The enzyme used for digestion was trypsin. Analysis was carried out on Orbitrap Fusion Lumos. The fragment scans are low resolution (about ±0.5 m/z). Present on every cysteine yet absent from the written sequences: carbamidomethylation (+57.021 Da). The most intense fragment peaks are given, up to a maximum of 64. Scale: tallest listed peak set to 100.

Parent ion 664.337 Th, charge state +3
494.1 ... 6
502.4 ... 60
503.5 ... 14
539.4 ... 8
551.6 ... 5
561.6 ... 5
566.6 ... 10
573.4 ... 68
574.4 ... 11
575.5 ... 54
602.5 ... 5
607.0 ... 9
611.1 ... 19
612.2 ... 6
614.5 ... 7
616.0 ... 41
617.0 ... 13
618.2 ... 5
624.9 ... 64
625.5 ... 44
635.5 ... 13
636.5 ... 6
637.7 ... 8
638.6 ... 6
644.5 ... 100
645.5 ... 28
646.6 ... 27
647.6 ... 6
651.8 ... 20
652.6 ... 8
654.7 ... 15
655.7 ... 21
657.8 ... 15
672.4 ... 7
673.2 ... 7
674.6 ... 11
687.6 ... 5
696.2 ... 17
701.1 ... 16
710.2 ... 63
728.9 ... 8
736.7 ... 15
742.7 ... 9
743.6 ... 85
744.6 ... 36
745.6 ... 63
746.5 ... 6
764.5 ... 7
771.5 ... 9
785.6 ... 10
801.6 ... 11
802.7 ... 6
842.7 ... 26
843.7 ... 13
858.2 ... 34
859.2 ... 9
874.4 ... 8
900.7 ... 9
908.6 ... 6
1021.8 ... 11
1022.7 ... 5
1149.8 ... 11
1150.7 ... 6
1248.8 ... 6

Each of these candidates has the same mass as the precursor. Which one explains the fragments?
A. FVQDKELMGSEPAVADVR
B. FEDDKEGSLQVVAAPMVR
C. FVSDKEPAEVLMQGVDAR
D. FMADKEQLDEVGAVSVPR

The peptide is FEDDKEGSLQVVAAPMVR (B). A count of matched b and y ions gives 6 for A, 20 for B, 6 for C and 3 for D.

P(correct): 99%
Marked peaks:
502.4 → y4
503.5 → y4 13C
573.4 → y5
574.4 → y5 13C
575.5 → b10++
614.5 → y12++
624.9 → b11++
635.5 → b5
636.5 → b5 13C
644.5 → y6
645.5 → y6 13C
674.6 → b12++
701.1 → b13-H2O++
710.2 → b13++
736.7 → b14-H2O++
743.6 → y7
744.6 → y7 13C
745.6 → b14++
764.5 → b6
842.7 → y8
843.7 → y8 13C
858.2 → y16++
908.6 → b8
1248.8 → b11